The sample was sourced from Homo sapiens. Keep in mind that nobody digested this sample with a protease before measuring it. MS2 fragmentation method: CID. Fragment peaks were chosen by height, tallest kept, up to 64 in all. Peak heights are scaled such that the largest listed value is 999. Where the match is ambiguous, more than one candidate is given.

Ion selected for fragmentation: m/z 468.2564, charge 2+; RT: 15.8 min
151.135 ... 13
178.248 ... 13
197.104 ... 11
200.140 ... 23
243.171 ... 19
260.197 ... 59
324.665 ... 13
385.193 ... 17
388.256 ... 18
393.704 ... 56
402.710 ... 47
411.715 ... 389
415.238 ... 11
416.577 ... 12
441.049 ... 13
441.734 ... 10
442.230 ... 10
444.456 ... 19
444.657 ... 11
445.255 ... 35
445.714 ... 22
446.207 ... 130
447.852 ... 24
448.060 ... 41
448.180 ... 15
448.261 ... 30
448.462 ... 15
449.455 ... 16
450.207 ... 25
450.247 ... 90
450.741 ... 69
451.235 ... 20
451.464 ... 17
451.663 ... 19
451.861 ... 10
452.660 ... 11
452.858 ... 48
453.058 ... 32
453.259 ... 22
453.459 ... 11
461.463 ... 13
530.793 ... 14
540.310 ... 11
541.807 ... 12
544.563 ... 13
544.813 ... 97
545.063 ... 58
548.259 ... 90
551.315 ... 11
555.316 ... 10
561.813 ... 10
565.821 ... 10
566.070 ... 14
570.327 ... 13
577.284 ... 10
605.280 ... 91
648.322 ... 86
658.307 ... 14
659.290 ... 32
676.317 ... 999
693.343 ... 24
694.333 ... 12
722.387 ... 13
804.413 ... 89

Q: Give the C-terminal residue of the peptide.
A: Leucine or isoleucine, L/I.

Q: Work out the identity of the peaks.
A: {"y(2) +KL": 260.20, "y(4) +GA": 388.26, "y(5) +Y": 551.32, "y(7) +NG": 722.39, "b(4)": 385.19, "b(5) +Y": 548.26, "b(6) +G": 605.28, "b(7) +A": 676.32, "b(8) +K": 804.41, "b(8)++": 402.71, "y(2)-NH3": 243.17, "b(2)-NH3": 197.10, "b(7)-H2O": 658.31, "b(7)-NH3": 659.29, "b(8)-H2O++": 393.70, "a(6)": 577.28, "a(7)": 648.32, "internal AK": 200.14}

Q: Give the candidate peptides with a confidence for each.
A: GRNGYGAKL
Probability: 99%
Competing matches: none found